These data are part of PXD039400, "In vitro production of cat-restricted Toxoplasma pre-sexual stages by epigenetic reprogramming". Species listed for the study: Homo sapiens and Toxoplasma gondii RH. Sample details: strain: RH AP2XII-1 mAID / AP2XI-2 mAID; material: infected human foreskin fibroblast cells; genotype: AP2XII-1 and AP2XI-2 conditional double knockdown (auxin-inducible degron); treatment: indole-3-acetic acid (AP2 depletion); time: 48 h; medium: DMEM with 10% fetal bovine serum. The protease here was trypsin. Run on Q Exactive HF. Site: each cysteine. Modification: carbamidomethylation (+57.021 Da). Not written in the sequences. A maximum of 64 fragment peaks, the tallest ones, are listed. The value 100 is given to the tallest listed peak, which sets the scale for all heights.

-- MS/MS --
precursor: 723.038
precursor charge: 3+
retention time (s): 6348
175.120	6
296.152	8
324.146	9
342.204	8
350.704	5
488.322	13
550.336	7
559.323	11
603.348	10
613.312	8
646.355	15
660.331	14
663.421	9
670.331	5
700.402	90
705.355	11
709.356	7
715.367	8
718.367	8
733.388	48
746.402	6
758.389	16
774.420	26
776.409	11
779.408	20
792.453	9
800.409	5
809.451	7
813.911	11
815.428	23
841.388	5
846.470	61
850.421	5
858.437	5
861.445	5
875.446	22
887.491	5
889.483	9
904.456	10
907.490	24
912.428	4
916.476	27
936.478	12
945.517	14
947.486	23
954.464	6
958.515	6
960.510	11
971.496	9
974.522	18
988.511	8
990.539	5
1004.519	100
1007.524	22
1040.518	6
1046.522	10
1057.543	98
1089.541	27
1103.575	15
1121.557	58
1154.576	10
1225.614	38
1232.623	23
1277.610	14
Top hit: VVTHLLEDTNETDPDTLVR
Probability: 99%
Chemical formula: C92H151N25O35
Explained intensity: 19%
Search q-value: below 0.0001
From protein: Uncharacterized protein (BN1205_045670, B9QFJ7)
Organism: Toxoplasma gondii
Precursor neutral mass: 2166.092 Da
Identified fragments: y1 at 175.12 | y6 2+ at 350.70 | y4 at 488.32 | b5 at 550.34 | y5 at 603.35 | b6 at 663.42 | y6 at 700.40 | y7 at 815.43 | b8-H2O at 889.48 | b8 at 907.49 | y8 at 916.48
Likely also present: VIEVPQVQYVDR/2 at m/z 722.90, with b3 at 342.20 | y6 at 779.41 | y8 at 1004.52 | y10 at 1232.62